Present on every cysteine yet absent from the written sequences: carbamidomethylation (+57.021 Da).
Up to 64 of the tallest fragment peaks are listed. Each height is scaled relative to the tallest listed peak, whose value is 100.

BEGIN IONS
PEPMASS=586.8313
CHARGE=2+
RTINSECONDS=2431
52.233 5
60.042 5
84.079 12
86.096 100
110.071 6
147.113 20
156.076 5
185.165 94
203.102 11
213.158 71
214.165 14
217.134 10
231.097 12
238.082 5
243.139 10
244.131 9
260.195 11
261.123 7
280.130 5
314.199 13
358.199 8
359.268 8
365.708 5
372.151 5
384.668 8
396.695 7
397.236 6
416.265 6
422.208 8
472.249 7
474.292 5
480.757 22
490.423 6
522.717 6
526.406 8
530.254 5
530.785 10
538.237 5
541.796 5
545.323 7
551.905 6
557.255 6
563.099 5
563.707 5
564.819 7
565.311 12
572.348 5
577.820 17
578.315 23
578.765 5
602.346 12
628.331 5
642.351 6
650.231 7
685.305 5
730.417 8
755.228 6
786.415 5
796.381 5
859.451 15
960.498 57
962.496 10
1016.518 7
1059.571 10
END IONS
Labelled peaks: 86.096 imm. L/I, 185.165 a2, 213.158 b2, 960.498 y9, 578.315 precursor-NH3^2+, 480.757 y9^2+, 147.113 y1, 577.820 precursor-H2O^2+, 859.451 y8, 602.346 y6, 231.097 int. TE, 203.102 int. TE-CO, 260.195 y2, 1059.571 y10, 359.268 y3, 730.417 y7, 545.323 y5, 472.249 y9-NH3^2+, 372.151 int. QGAD, 474.292 y4, 628.331 b6, 365.708 y7^2+, 796.381 b8-H2O
Rank 1: IVTEQGADVLK
Reliability: very strong, 99%
Close rivals: none
Molecular formula: C51H89N13O18; Calculated monoisotopic mass: 1171.6449 Da; Precursor error: +2.7 ppm; Share of listed intensity explained: 65%; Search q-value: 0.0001; Protein match: Translation initiation factor 2 subunit beta (eif2B1, I3R5G5); Residues: 112-122; Measured neutral mass: 1171.648 Da; Order not fixed by the main ion series: none

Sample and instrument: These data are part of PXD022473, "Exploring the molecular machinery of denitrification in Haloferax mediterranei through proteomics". organism=Haloferax mediterranei ATCC 33500. Experimental condition: strain: R-4 (ATCC 33500); material: membrane fraction (detergent micelles); genotype: wild type; treatment: anaerobic with 50 mM nitrate (denitrifying); time: 6 days anaerobic incubation; medium: 20% salt water with 0.5% yeast extract; extract: Triton X-100 solubilised membrane proteins; method: reversed-phase peptide LC, positive ESI QTOF, Auto MS/MS. The peptides come from proteins digested with trypsin. Note that fragmentation was by CID.